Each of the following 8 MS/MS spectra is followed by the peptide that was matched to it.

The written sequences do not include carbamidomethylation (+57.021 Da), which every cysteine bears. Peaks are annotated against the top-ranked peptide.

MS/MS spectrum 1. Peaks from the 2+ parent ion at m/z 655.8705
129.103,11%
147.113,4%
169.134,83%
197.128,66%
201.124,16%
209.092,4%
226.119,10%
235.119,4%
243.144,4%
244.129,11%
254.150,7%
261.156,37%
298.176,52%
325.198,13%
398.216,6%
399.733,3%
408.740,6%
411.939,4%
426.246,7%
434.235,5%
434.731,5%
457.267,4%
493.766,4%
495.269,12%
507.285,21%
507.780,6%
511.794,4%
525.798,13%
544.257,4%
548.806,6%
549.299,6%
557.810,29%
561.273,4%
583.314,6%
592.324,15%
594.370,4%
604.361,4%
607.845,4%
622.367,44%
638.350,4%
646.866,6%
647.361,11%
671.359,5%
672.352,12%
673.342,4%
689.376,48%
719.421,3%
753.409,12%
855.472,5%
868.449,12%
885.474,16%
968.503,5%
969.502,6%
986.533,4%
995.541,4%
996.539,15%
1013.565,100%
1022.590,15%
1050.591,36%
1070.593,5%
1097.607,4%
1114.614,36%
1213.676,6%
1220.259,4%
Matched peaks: [(147.113, "y1 +K"), (261.156, "y2 +N"), (398.216, "y3 +H"), (495.269, "y4 +P"), (592.324, "y5 +P"), (689.376, "y6 +P"), (1013.565, "y9 +PAR"), (507.285, "y9++"), (1114.614, "y10 +T"), (557.810, "y10++"), (1213.676, "y11 +V"), (197.128, "b2 +PV"), (298.176, "b3 +T"), (622.367, "b6 +PAR"), (719.421, "b7 +P"), (408.740, "b8++ +P"), (457.267, "b9++ +P"), (1050.591, "b10 +H"), (525.798, "b10++"), (129.103, "y1-H2O"), (243.144, "y2-H2O"), (244.129, "y2-NH3"), (672.352, "y6-NH3"), (996.539, "y9-NH3"), (548.806, "y10-H2O++"), (549.299, "y10-NH3++"), (604.361, "b6-H2O"), (399.733, "b8-H2O++"), (169.134, "a2"), (594.370, "a6"), (1022.590, "a10"), (646.866, "p-H2O++"), (647.361, "p-NH3++"), (201.124, "internal-VT"), (235.119, "internal-PH"), (325.198, "internal-PAR"), (426.246, "internal-TPAR")]
Top candidate: PVTPARPPPHNK 0.99
Modified residues: none | Elemental formula: C59H95N19O15 | Error: +0.7 ppm

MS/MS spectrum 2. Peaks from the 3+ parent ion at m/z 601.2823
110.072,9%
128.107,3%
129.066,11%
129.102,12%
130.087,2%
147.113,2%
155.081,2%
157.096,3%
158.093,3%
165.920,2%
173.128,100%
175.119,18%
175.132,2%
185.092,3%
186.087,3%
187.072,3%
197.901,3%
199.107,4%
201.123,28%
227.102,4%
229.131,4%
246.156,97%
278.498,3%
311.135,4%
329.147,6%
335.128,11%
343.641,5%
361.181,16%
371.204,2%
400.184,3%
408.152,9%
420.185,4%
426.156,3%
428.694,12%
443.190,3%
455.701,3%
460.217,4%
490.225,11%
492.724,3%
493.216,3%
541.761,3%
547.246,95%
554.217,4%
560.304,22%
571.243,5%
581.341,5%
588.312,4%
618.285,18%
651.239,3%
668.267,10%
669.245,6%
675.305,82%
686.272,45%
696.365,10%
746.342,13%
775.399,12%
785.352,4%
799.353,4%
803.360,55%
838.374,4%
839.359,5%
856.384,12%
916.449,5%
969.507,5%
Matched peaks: [(175.119, "y1 +R"), (246.156, "y2 +A"), (361.181, "y3 +D"), (490.225, "y4 +E"), (547.246, "y5 +G"), (618.285, "y6 +A"), (675.305, "y7 +G"), (746.342, "y8 +A"), (803.360, "y9 +G"), (916.449, "y10 +L"), (201.123, "b2 +TV"), (158.093, "y1-NH3"), (229.131, "y2-NH3"), (785.352, "y9-H2O"), (173.128, "a2"), (129.066, "internal-GA"), (157.096, "internal-PS-CO"), (185.092, "internal-PS"), (186.087, "internal-GAG"), (187.072, "internal-GE"), (329.147, "internal-PSGS"), (443.190, "internal-PSGSN"), (571.243, "internal-PSGSNQ")]
Top candidate: TVPSGSNQDLGAGAGEDAR 0.99
Modified residues: none | Elemental formula: C71H116N24O31 | Error: +0.7 ppm

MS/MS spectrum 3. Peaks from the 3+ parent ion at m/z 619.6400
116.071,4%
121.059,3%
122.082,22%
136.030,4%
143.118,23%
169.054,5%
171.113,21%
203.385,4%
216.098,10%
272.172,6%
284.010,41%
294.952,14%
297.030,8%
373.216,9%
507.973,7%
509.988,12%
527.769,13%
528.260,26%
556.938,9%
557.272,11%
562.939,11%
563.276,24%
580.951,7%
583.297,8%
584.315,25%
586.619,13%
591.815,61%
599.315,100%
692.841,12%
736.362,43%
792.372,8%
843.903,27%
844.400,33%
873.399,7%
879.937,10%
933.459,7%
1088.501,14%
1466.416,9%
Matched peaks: [(272.172, "y2 +PR"), (373.216, "y3 +T"), (599.315, "y5 +PE"), (527.769, "y9++"), (591.815, "y10++ +K"), (692.841, "y12++ +SD"), (736.362, "y13++ +S"), (843.903, "y15++ +SQ"), (562.939, "y15+++"), (586.619, "y16+++ +A"), (171.113, "b2 +VA"), (583.297, "y10-NH3++"), (143.118, "a2"), (216.098, "internal-SQ"), (844.400, "y15++ 13C")]
Top candidate: VASQSSDKPSRDPETPR 0.99
Modified residues: none | Elemental formula: C75H125N25O30 | Error: -2.3 ppm

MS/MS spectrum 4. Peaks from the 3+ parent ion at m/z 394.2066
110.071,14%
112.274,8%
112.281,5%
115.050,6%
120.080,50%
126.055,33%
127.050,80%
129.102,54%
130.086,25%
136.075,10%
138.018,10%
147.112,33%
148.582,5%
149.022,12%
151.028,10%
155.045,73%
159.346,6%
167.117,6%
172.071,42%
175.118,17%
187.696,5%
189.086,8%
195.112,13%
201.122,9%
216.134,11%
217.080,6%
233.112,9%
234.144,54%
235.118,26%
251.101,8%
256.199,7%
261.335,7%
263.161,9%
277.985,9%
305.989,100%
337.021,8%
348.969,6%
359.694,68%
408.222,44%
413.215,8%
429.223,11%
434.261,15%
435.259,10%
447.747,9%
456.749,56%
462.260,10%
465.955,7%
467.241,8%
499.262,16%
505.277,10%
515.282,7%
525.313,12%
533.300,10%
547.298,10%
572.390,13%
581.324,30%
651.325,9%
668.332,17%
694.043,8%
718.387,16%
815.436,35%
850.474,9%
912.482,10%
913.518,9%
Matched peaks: [(147.112, "y1 +K"), (234.144, "y2 +S"), (434.261, "y4 +SI"), (581.324, "y5 +F"), (718.387, "y6 +H"), (359.694, "y6++"), (815.436, "y7 +P"), (408.222, "y7++"), (912.482, "y8 +P"), (456.749, "y8++"), (505.277, "y9++ +P"), (172.071, "b2 +GN"), (129.102, "y1-H2O"), (130.086, "y1-NH3"), (216.134, "y2-H2O"), (447.747, "y8-H2O++"), (155.045, "b2-NH3"), (167.117, "internal-PP-CO"), (195.112, "internal-PP"), (201.122, "internal-SI"), (235.118, "internal-PH"), (429.223, "internal-PPPH"), (110.071, "immonium H"), (120.080, "immonium F")]
Top candidate: GNPPPHFSISK 0.99
Modified residues: none | Elemental formula: C54H81N15O15 | Error: -4.8 ppm

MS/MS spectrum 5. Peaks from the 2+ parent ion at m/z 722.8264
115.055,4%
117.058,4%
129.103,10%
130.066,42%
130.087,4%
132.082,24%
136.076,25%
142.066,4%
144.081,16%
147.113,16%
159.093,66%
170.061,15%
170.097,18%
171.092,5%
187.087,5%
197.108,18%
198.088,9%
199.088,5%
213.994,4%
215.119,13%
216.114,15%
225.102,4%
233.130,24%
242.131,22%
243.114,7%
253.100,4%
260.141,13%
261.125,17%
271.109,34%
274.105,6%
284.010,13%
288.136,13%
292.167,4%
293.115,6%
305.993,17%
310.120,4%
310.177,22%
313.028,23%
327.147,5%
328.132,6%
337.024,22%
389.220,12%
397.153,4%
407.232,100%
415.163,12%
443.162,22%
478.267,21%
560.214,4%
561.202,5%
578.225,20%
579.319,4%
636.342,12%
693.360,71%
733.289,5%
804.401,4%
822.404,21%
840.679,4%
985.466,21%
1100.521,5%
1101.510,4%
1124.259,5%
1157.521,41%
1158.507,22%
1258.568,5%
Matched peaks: [(147.113, "y1 +K"), (310.177, "y2 +Y"), (407.232, "y3 +P"), (478.267, "y4 +A"), (579.319, "y5 +T"), (636.342, "y6 +G"), (693.360, "y7 +G"), (822.404, "y8 +E"), (985.466, "y9 +Y"), (1157.521, "y11 +GD"), (1258.568, "y12 +T"), (288.136, "b2 +WT"), (129.103, "y1-H2O"), (130.087, "y1-NH3"), (292.167, "y2-H2O"), (389.220, "y3-H2O"), (804.401, "y8-H2O"), (327.147, "b3-H2O"), (260.141, "a2"), (233.130, "internal-PY-CO"), (261.125, "internal-PY"), (274.105, "internal-TGD"), (293.115, "internal-YE"), (136.076, "immonium Y"), (159.093, "immonium W")]
Top candidate: WTGDYEGGTAPYK 0.99
Modified residues: none | Elemental formula: C66H89N15O22 | Error: +5.2 ppm

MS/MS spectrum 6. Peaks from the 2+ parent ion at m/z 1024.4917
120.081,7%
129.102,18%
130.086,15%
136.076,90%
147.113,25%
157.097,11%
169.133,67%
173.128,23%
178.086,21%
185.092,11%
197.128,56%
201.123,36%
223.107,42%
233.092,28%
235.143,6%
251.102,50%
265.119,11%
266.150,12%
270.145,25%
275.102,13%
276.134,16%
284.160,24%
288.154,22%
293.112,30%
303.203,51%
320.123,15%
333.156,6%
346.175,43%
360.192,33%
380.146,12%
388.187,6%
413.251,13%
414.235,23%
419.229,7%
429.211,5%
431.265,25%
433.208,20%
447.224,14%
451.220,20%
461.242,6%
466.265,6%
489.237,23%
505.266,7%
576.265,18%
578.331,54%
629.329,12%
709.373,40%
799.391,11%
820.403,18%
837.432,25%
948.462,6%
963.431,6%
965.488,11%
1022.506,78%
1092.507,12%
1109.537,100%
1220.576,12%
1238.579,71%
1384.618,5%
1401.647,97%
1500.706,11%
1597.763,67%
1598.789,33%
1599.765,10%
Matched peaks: [(147.113, "y1 +K"), (303.203, "y3 +GV"), (431.265, "y4 +Q"), (578.331, "y5 +F"), (709.373, "y6 +M"), (837.432, "y7 +Q"), (965.488, "y8 +Q"), (1022.506, "y9 +G"), (1109.537, "y10 +S"), (1238.579, "y11 +E"), (1401.647, "y12 +Y"), (1500.706, "y13 +V"), (1597.763, "y14 +P"), (799.391, "y14++"), (251.102, "b2 +YS"), (451.220, "b4 +LS"), (129.102, "y1-H2O"), (130.086, "y1-NH3"), (413.251, "y4-H2O"), (414.235, "y4-NH3"), (820.403, "y7-NH3"), (948.462, "y8-NH3"), (1092.507, "y10-NH3"), (1220.576, "y11-H2O"), (1384.618, "y12-NH3"), (233.092, "b2-H2O"), (346.175, "b3-H2O"), (433.208, "b4-H2O"), (629.329, "b6-H2O"), (223.107, "a2"), (157.097, "internal-GV"), (169.133, "internal-PV-CO"), (173.128, "internal-SL-CO"), (185.092, "internal-SP"), (197.128, "internal-PV"), (201.123, "internal-SL"), (265.119, "internal-YE-CO"), (266.150, "internal-SPV-H2O"), (270.145, "internal-SLS-H2O"), (275.102, "internal-YE-H2O"), (276.134, "internal-FQ"), (284.160, "internal-SPV"), (288.154, "internal-SLS"), (293.112, "internal-YE"), (333.156, "internal-FQG"), (360.192, "internal-PVY"), (380.146, "internal-YES"), (447.224, "internal-SPVY"), (489.237, "internal-PVYE"), (576.265, "internal-PVYES"), (120.081, "immonium F"), (136.076, "immonium Y")]
Top candidate: YSLSPVYESGQQMFQGVK 0.99
Modified residues: none | Elemental formula: C92H138N22O29S | Error: -1.6 ppm

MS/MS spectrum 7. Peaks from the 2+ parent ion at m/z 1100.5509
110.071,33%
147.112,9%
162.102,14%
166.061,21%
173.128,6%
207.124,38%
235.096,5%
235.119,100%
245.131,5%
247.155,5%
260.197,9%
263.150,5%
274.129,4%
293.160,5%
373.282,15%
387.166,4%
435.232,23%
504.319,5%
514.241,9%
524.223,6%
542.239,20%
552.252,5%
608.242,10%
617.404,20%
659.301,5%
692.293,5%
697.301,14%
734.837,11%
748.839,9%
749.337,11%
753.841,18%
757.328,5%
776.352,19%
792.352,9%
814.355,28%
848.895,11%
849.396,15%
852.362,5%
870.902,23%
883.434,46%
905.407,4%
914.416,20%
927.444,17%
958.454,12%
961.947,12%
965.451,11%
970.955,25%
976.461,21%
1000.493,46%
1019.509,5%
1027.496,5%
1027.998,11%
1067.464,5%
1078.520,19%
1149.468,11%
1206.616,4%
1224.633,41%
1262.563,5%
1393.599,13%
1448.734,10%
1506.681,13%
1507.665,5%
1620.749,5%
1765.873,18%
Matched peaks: [(147.112, "y1 +K"), (260.197, "y2 +I"), (373.282, "y3 +L"), (504.319, "y4 +M"), (617.404, "y5 +L"), (1224.633, "y11"), (1448.734, "y13 +SH"), (1765.873, "y16 +PGY"), (883.434, "y16++"), (1000.493, "y18++ +PH"), (435.232, "b4"), (976.461, "b9"), (734.837, "b14++"), (792.352, "b15++ +D"), (848.895, "b16++ +L"), (914.416, "b17++ +M"), (970.955, "b18++ +L"), (1027.496, "b19++ +I"), (1206.616, "y11-H2O"), (958.454, "b9-H2O"), (905.407, "b17-H2O++"), (961.947, "b18-H2O++"), (173.128, "a2"), (207.124, "internal-PH-CO"), (235.119, "internal-PH"), (245.131, "internal-LM"), (542.239, "internal-PGYSH"), (552.252, "internal-PHPGY"), (608.242, "internal-PGHSND"), (110.071, "immonium H"), (849.396, "b16++ 13C"), (1027.998, "b19++ 13C")]
Top candidate: SIPHPGYSHPGHSNDLMLIK 0.85
Modified residues: none | Elemental formula: C98H150N28O28S | Error: -1.0 ppm

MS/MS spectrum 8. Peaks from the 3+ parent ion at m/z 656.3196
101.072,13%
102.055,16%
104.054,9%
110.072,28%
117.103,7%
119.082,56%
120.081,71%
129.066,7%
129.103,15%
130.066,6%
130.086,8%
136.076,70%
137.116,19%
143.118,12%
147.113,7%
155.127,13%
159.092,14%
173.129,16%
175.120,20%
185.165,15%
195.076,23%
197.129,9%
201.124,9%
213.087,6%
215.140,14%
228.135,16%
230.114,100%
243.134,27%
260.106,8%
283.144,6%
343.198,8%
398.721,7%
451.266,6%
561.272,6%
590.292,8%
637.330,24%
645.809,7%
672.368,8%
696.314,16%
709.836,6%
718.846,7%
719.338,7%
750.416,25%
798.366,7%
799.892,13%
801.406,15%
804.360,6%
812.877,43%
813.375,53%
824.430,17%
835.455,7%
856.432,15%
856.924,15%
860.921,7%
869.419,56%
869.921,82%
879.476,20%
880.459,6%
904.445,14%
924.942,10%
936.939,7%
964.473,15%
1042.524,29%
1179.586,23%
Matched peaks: [(175.120, "y1 +R"), (451.266, "y3 +YI"), (637.330, "y5 +GE"), (750.416, "y6 +L"), (1042.524, "y8 +YE"), (1179.586, "y9 +H"), (590.292, "y9++"), (718.846, "y11++ +EQ"), (812.877, "y13++ +GM"), (869.419, "y14++ +L"), (230.114, "b2 +TQ"), (343.198, "b3 +L"), (645.809, "y10-NH3++"), (709.836, "y11-H2O++"), (804.360, "y13-NH3++"), (924.942, "y15-NH3++"), (213.087, "b2-NH3"), (215.140, "internal-EL-CO"), (243.134, "internal-EL"), (101.072, "immonium Q"), (102.055, "immonium E"), (104.054, "immonium M"), (110.072, "immonium H"), (136.076, "immonium Y"), (813.375, "y13++ 13C"), (869.921, "y14++ 13C")]
Top candidate: TQLGMEQHYELGEYIR 0.99
Modified residues: none | Elemental formula: C86H131N23O28S | Error: +5.8 ppm

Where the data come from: The biological material was derived from Homo sapiens. Fragmentation by HCD.